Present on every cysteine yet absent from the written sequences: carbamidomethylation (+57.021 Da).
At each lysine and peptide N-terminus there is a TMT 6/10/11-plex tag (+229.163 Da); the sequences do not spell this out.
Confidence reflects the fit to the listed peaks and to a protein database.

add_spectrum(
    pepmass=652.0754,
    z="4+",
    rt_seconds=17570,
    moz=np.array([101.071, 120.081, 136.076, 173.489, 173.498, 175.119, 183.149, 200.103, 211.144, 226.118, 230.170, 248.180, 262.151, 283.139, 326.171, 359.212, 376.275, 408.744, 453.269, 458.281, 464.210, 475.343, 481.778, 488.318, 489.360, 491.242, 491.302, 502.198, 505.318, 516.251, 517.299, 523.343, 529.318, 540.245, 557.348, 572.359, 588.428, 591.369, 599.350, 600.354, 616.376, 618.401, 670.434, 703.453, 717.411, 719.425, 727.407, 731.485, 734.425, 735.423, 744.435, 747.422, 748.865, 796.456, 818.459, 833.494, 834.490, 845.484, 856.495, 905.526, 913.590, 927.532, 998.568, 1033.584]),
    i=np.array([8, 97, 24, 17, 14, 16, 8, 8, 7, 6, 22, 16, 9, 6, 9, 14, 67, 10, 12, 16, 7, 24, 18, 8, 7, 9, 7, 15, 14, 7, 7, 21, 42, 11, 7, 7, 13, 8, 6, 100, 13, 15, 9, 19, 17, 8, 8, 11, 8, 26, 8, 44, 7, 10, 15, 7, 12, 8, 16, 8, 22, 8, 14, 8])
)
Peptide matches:
1. EVAAFAQFGSDLDAATQQLLSR plus a calcium ion in place of two protons (+37.947 Da), site not determined - high
Ion assignments: 175.119 (y1 +R); 262.151 (y2 +S); 488.318 (y4 +LL); 616.376 (y5 +Q); 744.435 (y6 +Q); 845.484 (y7 +T); 359.212 (b1 +E); 458.281 (b2 +V); 529.318 (b3 +A); 600.354 (b4 +A); 747.422 (b5 +F); 818.459 (b6 +A); 599.350 (y5-NH3); 727.407 (y6-NH3); 572.359 (a4); 719.425 (a5); 101.071 (imm(Q)); 120.081 (imm(F)); 230.170 (whole tag)

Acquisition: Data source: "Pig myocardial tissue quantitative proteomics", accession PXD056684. The sample comes from Sus scrofa domesticus. The sample: strain: Large White; material: myocardial tissue. The enzyme used for digestion was trypsin. Data were collected with HCD fragmentation on Orbitrap Fusion.